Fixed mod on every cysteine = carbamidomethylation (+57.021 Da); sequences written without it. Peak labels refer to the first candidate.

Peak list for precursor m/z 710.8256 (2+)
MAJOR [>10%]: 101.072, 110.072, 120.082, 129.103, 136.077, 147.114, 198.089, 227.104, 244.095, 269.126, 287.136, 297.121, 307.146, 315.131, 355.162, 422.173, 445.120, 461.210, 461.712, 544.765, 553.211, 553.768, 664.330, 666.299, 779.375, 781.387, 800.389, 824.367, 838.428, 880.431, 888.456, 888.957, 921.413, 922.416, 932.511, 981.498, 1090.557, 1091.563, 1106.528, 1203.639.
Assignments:
mz,ion
129.103,y1-H2O
147.114,y1
244.095,b3
287.136,a4
297.121,b4-H2O
307.146,y2
315.131,b4
355.162,internal GAPE
422.173,y3
544.765,y9-H2O(2+)
553.211,y4
553.768,y9(2+)
666.299,y5
880.431,y7
1106.528,y9
ID: EGGAPETLLMDCK - 99%
Molecular formula: C58H97N15O22S2
Share of listed intensity explained: 43%
Backbone bonds with an ion: 8 of 12
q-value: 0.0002
Organism: Homo sapiens
Residues whose order the peaks leave open: E1-G3, P5-E6, T7-L8

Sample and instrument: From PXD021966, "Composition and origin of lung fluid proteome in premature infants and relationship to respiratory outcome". organism=Homo sapiens. Experimental condition: material: tracheal aspirate; clinical group: intubated premature infant with lung injury. For digestion, trypsin was used. These are HCD spectra acquired on Q Exactive.